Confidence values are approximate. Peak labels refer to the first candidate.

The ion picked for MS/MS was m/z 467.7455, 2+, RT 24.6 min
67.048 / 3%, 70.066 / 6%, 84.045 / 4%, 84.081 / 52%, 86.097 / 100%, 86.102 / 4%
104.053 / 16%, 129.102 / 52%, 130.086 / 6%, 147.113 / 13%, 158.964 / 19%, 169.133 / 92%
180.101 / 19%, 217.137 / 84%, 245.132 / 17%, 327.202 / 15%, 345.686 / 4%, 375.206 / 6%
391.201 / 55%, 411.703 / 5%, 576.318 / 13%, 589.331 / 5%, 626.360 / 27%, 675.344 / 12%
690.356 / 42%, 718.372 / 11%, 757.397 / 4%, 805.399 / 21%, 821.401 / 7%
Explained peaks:
m/z 147.11: y1 +K
m/z 391.20: y3 +PM(+15.99)
m/z 576.32: y5 +GK
m/z 690.36: y6 +N
m/z 345.69: y6^2
m/z 821.40: y7 +M
m/z 245.13: b2 +LM
m/z 129.10: y1-18
m/z 130.09: y1-17
m/z 327.20: y3-64
m/z 626.36: y6-64
m/z 217.14: a2
m/z 70.07: Imm-P
m/z 84.08: Imm-K-17
m/z 86.10: Imm-L/I
m/z 104.05: Imm-M
Peptide call: LMNGKPM(+15.99)K
Match probability: 0.99
Modified residues: oxidation on M7
Mass error: -1.2 ppm
Share of listed intensity explained: 71%
Cleavages seen: 5 of 7
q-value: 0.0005
Organism: Saccharomyces cerevisiae
Measured neutral mass: 933.476 Da

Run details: The sample is from Saccharomyces cerevisiae. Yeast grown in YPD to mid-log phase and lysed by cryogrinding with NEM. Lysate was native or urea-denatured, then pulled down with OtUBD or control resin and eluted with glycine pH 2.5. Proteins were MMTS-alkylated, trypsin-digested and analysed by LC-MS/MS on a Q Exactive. Recorded for this sample: material: whole cell lysate, affinity pulldown eluate; medium: YPD; time: mid-exponential phase. Proteins were proteolysed with trypsin. Instrument of acquisition: Q Exactive.